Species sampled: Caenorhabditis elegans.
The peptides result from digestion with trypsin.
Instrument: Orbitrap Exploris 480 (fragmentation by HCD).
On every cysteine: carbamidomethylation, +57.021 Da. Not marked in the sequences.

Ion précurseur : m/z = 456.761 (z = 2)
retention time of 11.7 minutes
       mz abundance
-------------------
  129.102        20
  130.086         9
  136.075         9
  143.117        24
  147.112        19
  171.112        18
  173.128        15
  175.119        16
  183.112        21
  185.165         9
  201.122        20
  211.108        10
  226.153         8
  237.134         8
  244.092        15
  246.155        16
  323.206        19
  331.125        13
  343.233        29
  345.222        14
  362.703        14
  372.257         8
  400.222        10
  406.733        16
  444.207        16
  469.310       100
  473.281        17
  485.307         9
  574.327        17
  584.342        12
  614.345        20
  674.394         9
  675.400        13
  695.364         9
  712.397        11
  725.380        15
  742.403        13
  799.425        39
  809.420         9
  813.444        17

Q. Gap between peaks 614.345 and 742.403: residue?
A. Measured gap 128.058 versus residue mass 128.059: a match to glutamine (Q).

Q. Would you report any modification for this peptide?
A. No, none.

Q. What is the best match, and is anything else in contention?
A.
1) VAQEAAPVK (confidence 0.99)

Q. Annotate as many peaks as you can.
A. 147.112 y1, 343.233 y3, 485.307 y5, 614.345 y6, 742.403 y7, 813.444 y8, 171.112 b2, 129.102 y1-H2O, 130.086 y1-NH3, 725.380 y7-NH3, 362.703 y7-H2O 2+, 143.117 a2